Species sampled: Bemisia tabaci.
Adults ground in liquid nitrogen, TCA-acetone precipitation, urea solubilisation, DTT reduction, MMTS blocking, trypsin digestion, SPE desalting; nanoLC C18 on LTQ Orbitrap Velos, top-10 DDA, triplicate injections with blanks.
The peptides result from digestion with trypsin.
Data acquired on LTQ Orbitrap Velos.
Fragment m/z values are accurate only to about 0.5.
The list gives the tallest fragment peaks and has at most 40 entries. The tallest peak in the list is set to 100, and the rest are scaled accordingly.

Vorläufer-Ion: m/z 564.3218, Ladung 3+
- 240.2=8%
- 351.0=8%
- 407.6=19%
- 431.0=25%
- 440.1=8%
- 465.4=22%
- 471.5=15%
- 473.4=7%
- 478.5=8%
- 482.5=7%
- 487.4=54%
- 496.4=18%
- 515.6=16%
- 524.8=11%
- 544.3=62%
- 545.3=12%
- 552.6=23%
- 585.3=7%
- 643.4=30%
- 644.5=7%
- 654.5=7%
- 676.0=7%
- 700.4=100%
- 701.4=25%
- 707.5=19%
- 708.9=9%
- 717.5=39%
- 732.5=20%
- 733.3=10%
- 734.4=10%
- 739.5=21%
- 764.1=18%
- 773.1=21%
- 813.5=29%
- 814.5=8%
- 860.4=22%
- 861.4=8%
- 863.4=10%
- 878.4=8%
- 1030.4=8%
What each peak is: {"b2-H2O+": 240.2, "y7++": 351.0, "y8++": 407.6, "y9++": 471.5, "y4+ or b8-H2O++": 487.4, "b8++": 496.4, "b9++": 524.8, "y5+": 544.3, "y5+ iso1": 545.3, "b5-H2O+": 585.3, "y6+": 643.4, "y6+ iso1": 644.5, "y7+": 700.4, "y7+ iso1": 701.4, "b13-H2O++": 707.5, "y13++": 717.5, "b14-H2O++": 764.1, "b14++": 773.1, "y8+": 813.5, "y8+ iso1": 814.5, "b7+": 878.4, "b9-H2O+": 1030.4}
Peptide matches:
#1 EKPFTFQLGVGQVIK (very strong)
Chemical formula: C80H127N19O21
Precursor error: -1.1 ppm
Explained intensity: 69%
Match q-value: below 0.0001
Protein: peptidylprolyl isomerase (BEMITA_LOCUS383, A0A5J6KA92)
Position in protein: 74-88
Organism: Bemisia tabaci